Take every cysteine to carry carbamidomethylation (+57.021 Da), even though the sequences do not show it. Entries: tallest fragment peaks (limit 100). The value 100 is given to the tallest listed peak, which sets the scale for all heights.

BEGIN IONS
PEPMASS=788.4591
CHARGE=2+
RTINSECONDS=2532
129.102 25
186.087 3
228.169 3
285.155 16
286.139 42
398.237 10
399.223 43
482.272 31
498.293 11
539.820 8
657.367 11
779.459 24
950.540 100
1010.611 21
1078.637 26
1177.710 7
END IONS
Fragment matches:
mz,ion
482.272,y4
950.540,y9
1078.637,y10 +K
539.820,y10++
1177.710,y11 +V
286.139,b3 +GQ[Deamidated]V
399.223,b4 +L
498.293,b5 +V
129.102,y1-H2O
779.459,prec-H2O++
228.169,int. VK
Matches:
  GQ[Deamidated]VLVKPGSVKPHTK: 0.80
Observed mass: 1574.904 Da

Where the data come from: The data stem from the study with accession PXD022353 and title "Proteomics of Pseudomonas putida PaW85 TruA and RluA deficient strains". The sample derives from Pseudomonas putida KT2440. Experimental condition: strain: PaW85 (KT2440 isogenic); material: whole cells; genotype: wild type; medium: M9 glucose + casamino acids; time: mid-log phase. The peptides come from proteins digested with trypsin. The spectra were recorded on LTQ Orbitrap XL.